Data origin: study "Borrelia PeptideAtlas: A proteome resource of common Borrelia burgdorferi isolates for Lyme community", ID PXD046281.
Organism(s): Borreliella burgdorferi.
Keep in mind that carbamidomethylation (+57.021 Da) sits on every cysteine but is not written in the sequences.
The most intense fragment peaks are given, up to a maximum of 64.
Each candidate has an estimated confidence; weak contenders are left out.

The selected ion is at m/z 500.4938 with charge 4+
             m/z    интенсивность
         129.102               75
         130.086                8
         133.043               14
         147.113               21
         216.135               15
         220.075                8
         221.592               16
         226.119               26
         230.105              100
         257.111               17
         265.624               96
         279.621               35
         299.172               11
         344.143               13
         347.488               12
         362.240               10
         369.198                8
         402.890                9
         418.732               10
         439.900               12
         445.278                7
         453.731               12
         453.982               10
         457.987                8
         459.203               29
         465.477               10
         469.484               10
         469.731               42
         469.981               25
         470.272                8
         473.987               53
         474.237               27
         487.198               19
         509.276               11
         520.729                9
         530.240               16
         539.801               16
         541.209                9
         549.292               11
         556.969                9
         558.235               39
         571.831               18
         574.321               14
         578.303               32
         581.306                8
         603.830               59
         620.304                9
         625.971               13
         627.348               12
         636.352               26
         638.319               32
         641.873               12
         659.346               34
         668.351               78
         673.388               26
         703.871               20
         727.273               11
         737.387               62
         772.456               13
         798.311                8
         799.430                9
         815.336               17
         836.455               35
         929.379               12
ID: (+42.01)-CSGM(+15.99)VAEGANKVVEM(+15.99)SKK, probability 0.90
Elemental formula: C80H139N23O30S3
Theoretical neutral mass: 1997.9220 Da
Error: +12.0 ppm
Intensity explained: 42%
Bonds covered: 10 of 17
Precursor neutral mass: 1997.946 Da
Order not shown by the fragments: C1-V5, G8-A9, N10-K11, S16-K17
Assigned peaks: 147.113 y1+ | 362.240 y3+ | 509.276 y4+ | 638.319 y5+ | 737.387 y6+ | 369.198 y6++ | 836.455 y7+ | 418.732 y7++ | 539.801 y9++ | 603.830 y11++ | 402.890 y11+++ | 668.351 y12++ | 703.871 y13++ | 129.102 y1-H2O+ | 130.086 y1-NH3+ | 445.278 y4-CH4SO+ | 574.321 y5-CH4SO+ | 620.304 y5-H2O+ | 673.388 y6-CH4SO+ | 772.456 y7-CH4SO+ | 571.831 y11-CH4SO++ | 636.352 y12-CH4SO++ | 659.346 y12-H2O++ | 133.043 imm. C(cam)